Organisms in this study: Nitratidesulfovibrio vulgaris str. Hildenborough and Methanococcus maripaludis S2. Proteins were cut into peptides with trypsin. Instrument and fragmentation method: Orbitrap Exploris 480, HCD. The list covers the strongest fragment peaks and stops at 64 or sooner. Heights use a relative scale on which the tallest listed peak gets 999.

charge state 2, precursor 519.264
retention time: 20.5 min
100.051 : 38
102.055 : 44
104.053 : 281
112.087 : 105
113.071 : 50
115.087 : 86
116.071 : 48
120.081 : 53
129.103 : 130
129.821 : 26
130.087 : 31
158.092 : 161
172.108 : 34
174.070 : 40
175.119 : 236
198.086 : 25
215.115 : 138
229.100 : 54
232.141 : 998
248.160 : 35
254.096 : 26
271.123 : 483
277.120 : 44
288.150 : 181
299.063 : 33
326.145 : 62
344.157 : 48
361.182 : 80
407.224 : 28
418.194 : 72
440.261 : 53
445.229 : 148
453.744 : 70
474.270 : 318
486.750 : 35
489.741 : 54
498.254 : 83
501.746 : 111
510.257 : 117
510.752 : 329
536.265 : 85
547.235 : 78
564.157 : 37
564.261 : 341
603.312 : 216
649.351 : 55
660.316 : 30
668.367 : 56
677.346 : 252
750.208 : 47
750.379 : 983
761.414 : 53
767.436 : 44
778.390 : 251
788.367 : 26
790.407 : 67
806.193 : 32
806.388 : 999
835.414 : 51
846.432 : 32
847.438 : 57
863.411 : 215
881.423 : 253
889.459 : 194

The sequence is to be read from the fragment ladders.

The precursor's neutral mass is 1036.513 Da, given m/z 519.264 and charge 2+.

Here is the y series, read from the C-terminus and starting from water plus a proton (19.018):
y1 175.119: +156.101 = R
y2 232.141: +57.022 = G
y3 361.182: +129.041 = E
y4 474.270: +113.088 = L/I
y5 603.312: +129.042 = E
y6 750.379: +147.067 = F
Interval from the last y ion to the full peptide (MH+): 287.14 = possibly M + R, or T + W

Here is the b series, read from the N-terminus and starting from a proton (1.007):
b2 288.150: +287.143 = possibly M + R, or T + W
b4 564.261: +276.111 = possibly E + F
b5 677.346: +113.085 = L/I
b6 806.388: +129.042 = E
b7 863.411: +57.023 = G
Step from the final b ion to the whole peptide (MH+ - H2O): 156.10 = R

So far the sequence reads [gap 287.143]FELEGR, with masses in place of the unread parts. L stands for leucine or isoleucine, which have the same mass.

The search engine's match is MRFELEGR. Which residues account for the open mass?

287.143 = MR (calculated 287.142)
Whole peptide: calculated 1036.512 Da, measured 1036.513.

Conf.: near certain, 99%
Marked peaks: 806.388 is b6, 232.141 is y2, 750.379 is y6, 271.123 is b2-NH3, 564.261 is b4, 510.752 is p-NH3++, 474.270 is y4, 104.053 is immonium M, 677.346 is b5, 778.390 is a6, 175.119 is y1, 603.312 is y5, 863.411 is b7, 889.459 is y7-NH3, 288.150 is b2, 158.092 is y1-NH3, 445.229 is y7-NH3++, 215.115 is y2-NH3, 510.257 is p-H2O++, 112.087 is immonium R-NH3, 536.265 is a4, 361.182 is y3, 547.235 is b4-NH3, 418.194 is b3-NH3, 453.744 is y7++, 649.351 is a5, 120.081 is immonium F, 835.414 is a7, 344.157 is y3-NH3, 102.055 is immonium E, 277.120 is internal FE, 660.316 is b5-NH3, 407.224 is a3